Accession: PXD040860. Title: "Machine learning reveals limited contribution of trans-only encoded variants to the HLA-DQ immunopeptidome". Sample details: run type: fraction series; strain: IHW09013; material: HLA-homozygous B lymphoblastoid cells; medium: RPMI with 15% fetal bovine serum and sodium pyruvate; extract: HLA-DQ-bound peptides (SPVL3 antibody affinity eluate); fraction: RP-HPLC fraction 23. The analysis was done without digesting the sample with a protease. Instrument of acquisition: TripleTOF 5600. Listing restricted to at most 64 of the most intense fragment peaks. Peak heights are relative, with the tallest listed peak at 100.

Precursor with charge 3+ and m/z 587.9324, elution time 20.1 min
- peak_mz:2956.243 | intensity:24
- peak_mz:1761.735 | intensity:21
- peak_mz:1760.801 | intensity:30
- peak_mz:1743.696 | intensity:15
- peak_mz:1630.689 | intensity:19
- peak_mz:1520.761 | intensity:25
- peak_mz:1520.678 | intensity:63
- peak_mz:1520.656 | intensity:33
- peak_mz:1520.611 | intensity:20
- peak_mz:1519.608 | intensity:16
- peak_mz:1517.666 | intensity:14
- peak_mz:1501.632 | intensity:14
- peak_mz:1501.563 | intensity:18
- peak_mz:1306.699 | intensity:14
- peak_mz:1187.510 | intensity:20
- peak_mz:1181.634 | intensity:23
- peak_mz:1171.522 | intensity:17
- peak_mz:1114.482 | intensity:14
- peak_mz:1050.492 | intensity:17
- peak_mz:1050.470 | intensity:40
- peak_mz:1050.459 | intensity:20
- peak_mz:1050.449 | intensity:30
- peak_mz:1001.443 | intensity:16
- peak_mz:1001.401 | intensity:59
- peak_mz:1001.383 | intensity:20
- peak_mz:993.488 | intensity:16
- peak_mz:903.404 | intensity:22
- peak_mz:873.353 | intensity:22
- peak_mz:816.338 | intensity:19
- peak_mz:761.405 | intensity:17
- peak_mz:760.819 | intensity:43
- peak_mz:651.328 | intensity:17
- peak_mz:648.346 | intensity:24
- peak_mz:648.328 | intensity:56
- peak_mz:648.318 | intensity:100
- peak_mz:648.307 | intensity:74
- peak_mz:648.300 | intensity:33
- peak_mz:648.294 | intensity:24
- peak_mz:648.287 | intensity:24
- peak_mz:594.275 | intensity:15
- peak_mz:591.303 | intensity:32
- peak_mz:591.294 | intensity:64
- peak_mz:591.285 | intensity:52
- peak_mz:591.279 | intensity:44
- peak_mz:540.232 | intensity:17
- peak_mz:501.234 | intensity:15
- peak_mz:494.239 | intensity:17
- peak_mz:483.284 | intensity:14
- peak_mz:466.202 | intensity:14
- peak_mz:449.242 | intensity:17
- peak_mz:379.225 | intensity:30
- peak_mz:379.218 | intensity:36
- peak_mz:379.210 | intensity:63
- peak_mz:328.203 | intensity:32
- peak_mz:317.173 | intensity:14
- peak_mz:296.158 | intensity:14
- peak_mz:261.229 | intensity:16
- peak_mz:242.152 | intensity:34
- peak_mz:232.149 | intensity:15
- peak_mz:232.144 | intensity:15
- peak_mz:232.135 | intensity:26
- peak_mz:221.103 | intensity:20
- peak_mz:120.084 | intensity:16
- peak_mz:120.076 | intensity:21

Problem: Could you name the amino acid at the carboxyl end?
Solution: Phenylalanine (F)

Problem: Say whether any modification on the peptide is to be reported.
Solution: Yes, namely oxidation on M4.

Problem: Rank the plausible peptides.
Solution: LQWM[Oxidation]HGCELGPDGRF
Chance of being right: 98%
Other contenders: n/a

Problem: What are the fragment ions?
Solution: b2 at 242.152 | y3 at 379.210 | y4 at 494.239 | y5 at 591.285 | y11++ at 594.275 | y6 at 648.307 | b5-CH4SO at 648.328 | y13++ at 760.819 | y7 at 761.405 | y14-NH3++ at 816.338 | b8 at 1001.401 | y10 at 1050.470 | b9-CH4SO at 1050.492 | b9 at 1114.482 | b10 at 1171.522 | y11 at 1187.510 | y13 at 1520.656 | y14-H2O at 1630.689